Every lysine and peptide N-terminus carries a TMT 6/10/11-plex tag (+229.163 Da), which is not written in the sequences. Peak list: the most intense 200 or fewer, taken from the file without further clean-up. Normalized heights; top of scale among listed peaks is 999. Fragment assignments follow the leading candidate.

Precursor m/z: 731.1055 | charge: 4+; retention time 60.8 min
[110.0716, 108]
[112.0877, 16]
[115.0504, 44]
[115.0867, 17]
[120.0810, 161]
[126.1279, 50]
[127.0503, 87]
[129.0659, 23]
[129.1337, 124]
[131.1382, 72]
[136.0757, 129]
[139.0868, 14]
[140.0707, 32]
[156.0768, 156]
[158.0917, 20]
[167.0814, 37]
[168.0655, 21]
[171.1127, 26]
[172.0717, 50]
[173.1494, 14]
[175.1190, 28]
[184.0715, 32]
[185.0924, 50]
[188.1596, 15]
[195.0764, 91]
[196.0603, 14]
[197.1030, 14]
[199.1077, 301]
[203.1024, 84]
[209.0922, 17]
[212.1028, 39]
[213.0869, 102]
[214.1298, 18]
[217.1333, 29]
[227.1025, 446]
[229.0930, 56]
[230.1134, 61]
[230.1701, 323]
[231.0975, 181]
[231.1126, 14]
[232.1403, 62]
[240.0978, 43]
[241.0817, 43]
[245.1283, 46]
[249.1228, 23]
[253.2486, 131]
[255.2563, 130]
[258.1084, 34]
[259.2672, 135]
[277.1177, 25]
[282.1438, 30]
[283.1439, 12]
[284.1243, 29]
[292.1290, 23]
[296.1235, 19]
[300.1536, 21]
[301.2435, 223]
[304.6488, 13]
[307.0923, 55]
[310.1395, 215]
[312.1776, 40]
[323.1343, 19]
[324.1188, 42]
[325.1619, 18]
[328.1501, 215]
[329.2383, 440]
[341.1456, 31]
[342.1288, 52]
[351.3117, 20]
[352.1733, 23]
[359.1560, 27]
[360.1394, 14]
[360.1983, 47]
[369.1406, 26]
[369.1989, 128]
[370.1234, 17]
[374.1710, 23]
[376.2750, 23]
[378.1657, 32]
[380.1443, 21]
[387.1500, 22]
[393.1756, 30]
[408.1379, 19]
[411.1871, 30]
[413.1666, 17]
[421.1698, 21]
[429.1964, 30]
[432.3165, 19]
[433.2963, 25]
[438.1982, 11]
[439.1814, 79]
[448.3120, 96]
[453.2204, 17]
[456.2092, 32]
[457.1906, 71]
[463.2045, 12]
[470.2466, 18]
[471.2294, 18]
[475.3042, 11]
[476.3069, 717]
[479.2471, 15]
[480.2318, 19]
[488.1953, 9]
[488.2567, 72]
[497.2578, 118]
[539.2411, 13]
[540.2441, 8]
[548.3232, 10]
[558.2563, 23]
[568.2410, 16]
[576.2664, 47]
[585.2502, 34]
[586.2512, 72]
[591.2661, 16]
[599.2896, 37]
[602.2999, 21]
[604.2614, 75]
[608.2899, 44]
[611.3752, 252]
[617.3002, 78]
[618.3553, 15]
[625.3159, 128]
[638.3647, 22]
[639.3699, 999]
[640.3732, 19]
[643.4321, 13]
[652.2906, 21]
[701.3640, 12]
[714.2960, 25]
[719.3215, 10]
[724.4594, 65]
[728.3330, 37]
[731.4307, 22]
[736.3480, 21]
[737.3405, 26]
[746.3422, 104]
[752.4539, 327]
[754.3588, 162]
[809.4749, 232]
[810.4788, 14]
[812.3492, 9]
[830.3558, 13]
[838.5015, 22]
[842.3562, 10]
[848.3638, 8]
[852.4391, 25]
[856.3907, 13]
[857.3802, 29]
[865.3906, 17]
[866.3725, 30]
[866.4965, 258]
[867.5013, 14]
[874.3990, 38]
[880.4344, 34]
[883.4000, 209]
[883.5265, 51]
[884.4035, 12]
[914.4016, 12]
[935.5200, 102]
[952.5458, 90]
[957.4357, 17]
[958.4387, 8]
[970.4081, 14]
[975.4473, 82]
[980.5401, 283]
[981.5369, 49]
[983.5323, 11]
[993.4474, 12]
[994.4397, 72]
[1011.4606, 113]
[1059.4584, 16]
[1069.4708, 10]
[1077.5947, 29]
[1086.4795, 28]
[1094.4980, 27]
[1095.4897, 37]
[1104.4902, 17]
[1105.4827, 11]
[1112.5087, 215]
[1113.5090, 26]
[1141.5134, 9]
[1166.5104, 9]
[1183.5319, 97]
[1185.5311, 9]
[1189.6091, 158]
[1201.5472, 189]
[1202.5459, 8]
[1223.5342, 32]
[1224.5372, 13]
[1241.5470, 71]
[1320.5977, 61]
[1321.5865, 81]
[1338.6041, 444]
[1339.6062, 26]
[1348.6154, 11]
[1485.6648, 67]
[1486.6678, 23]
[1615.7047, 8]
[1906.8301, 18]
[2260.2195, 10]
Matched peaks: 156.0768 y1 +H, 312.1776 y2 +R, 369.1989 y3 +G, 497.2578 y4 +Q, 625.3159 y5 +Q, 754.3588 y6 +E, 883.4000 y7 +E, 1011.4606 y8 +Q, 1112.5087 y9 +T, 1241.5470 y10 +E, 1338.6041 y11 +P, 1485.6648 y12 +F, 329.2383 b1 +V, 476.3069 b2 +F, 639.3699 b3 +Y, 752.4539 b4 +L, 809.4749 b5 +G, 866.4965 b6 +G, 980.5401 b7 +N, 1077.5947 b8 +P, 352.1733 y3-NH3, 479.2471 y4-H2O, 480.2318 y4-NH3, 608.2899 y5-NH3, 304.6488 y5-NH3++, 736.3480 y6-H2O, 865.3906 y7-H2O, 866.3725 y7-NH3, 993.4474 y8-H2O, 994.4397 y8-NH3, 1094.4980 y9-H2O, 1095.4897 y9-NH3, 1320.5977 y11-H2O, 1321.5865 y11-NH3, 1189.6091 b9-NH3, 301.2435 a1, 448.3120 a2, 611.3752 a3, 724.4594 a4, 838.5015 a6, 952.5458 a7, 115.0504 int. GG, 171.1127 int. LG, 172.0717 int. GN, 199.1077 int. PE-CO, 203.1024 int. ET-CO, 209.0922 int. PE-H2O, 212.1028 int. NP, 213.0869 int. ET-H2O, 214.1298 int. GR, 217.1333 int. FP-CO, 227.1025 int. PE, 229.0930 int. GGN, 230.1134 int. TQ, 231.0975 int. ET, 240.0978 int. QE-H2O, 245.1283 int. FP, 249.1228 int. EF-CO, 258.1084 int. QE, 277.1177 int. EF, 310.1395 int. PET-H2O, 323.1343 int. NPE-H2O, 328.1501 int. PET, 341.1456 int. NPE, 342.1288 int. ETE-H2O, 359.1560 int. ETQ, 360.1394 int. ETE, 369.1406 int. QEE-H2O, 374.1710 int. EFP, 378.1657 int. TEF, 387.1500 int. QEE, 456.2092 int. PETQ, 457.1906 int. PETE, 470.2466 int. QQGR, 488.1953 int. ETQE, 585.2502 int. PETQE, 604.2614 int. PETEF, 714.2960 int. PETQEE, 110.0716 imm. H, 112.0877 imm. R-NH3, 120.0810 imm. F, 136.0757 imm. Y, 230.1701 intact tag, 126.1279 reporter, 129.1337 reporter, 131.1382 reporter, 640.3732 b3 iso1, 810.4788 b5 iso1, 867.5013 b6 iso1, 884.4035 y7 iso1, 981.5369 b7 iso1, 1113.5090 y9 iso1, 1339.6062 y11 iso1, 1486.6678 y12 iso1
ID: VFYLGGNPETEFPETQEEQQGRH
Confidence: 99%
Runners-up: none
PTMs: only the fixed ones | Calculated mass: 2920.3831 Da | Precursor mass error: +3.4 ppm | Intensity explained: 75% | Cleavages seen: 20 of 22 | Peptide ends: one end was not made by the enzyme

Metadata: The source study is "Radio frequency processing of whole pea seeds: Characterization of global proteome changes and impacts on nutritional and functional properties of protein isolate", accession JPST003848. Organism of origin: Lathyrus oleraceus subsp. oleraceus. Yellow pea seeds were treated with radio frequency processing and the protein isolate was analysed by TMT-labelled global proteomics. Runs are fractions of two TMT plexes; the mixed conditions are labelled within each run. Conditions of this sample: material: seed protein isolate. The proteins were cleaved with trypsin. Instrument used: Q Exactive.